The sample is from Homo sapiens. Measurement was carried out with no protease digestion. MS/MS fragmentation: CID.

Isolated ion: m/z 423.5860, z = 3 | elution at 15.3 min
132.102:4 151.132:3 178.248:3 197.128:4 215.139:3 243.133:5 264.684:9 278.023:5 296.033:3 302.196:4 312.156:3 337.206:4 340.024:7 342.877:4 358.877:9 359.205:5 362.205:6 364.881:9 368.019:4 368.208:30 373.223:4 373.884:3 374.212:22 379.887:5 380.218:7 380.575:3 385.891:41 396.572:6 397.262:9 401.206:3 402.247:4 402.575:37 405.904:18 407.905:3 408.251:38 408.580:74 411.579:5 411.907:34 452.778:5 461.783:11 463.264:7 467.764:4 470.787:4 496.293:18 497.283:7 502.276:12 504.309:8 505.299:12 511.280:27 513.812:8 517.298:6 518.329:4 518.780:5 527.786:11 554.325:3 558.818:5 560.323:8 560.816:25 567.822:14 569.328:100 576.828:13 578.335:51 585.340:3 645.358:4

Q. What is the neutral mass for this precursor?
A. The m/z less the proton mass (1.00728), all multiplied by 3, is 1267.736 Da.

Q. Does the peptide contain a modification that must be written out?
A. No.

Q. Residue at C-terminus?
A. Leucine or isoleucine [L/I].

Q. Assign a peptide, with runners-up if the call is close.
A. VPRGVRKESQL (confidence 0.99)

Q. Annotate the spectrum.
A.
| m/z | ion |
|---|---|
| 132.102 | y1+ |
| 585.340 | y10++ |
| 197.128 | b2+ |
| 397.262 | b7++ |
| 461.783 | b8++ |
| 505.299 | b9++ |
| 569.328 | b10++ |
| 243.133 | y2-NH3+ |
| 576.828 | y10-NH3++ |
| 452.778 | b8-H2O++ |
| 496.293 | b9-H2O++ |
| 560.323 | b10-H2O++ |
| 560.816 | b10-NH3++ |

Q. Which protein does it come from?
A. T-cell activation Rho GTPase-activating protein (TAGAP, Q8N103), residues 539 to 549.